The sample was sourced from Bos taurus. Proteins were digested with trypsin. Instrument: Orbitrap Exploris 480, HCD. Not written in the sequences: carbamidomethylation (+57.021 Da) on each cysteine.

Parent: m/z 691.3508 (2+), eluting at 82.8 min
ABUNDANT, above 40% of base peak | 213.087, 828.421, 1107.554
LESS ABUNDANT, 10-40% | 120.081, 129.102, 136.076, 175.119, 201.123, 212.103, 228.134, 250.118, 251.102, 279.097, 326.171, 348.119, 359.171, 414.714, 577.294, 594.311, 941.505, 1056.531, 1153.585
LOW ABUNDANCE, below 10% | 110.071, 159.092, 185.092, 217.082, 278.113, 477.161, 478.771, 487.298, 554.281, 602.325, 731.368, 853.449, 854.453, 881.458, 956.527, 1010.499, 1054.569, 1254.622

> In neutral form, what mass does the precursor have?
Neutral mass: 1380.687 Da; formula: (m/z − 1.00728) × 2.

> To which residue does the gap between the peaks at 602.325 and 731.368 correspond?
They sit 129.043 apart, and that matches glutamate (E) (residue mass 129.043).

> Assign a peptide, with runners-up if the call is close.
DLPDLPEDQLAR
Confidence: high

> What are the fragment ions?
y1 at 175.119; y4 at 487.298; y5 at 602.325; y6 at 731.368; y7 at 828.421; y7++ at 414.714; y8 at 941.505; y9 at 1056.531; y10 at 1153.585; y10++ at 577.294; b3 at 326.171; b5 at 554.281; a2 at 201.123

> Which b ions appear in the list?
b3 and b5.

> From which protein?
Hypoxia up-regulated protein 1 (HYOU1, A0A3Q1MJM1), residues 754 to 765.

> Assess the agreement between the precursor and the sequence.
The computed m/z is 691.3515; the error is therefore -1.1 ppm.